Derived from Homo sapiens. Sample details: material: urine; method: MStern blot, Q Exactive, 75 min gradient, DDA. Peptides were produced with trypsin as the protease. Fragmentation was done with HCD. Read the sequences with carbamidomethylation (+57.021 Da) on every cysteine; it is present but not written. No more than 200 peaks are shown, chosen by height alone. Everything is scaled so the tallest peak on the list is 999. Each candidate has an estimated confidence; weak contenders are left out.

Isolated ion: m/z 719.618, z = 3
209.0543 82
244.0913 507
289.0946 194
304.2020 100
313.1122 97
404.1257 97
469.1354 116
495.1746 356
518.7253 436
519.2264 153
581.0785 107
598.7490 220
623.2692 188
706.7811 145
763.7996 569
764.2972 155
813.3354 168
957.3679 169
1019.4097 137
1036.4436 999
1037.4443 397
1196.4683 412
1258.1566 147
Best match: DQCQVDSQCPGQMKCCR
Chance of being right: 99%
Mods: only the fixed ones
Molecular formula: C80H133N29O31S5
Explained intensity: 87%
Bonds covered: 8 of 16
Protein's organism: Homo sapiens
Neutral mass: 2155.832 Da
Residues whose order the peaks leave open: D1-Q2, D6-Q8, P10-M13, C15-R17
Explained peaks: y3+ 495.1746, y4+ 623.2692, y8+ 1036.4436, y8++ 518.7253, y9+ 1196.4683, y9++ 598.7490, y12++ 763.7996, y13++ 813.3354, y15++ 957.3679, b2+ 244.0913, b3+ 404.1257, y8-NH3+ 1019.4097, int. QC 289.0946, y8++ iso1 519.2264, y12++ iso1 764.2972, y8+ iso1 1037.4443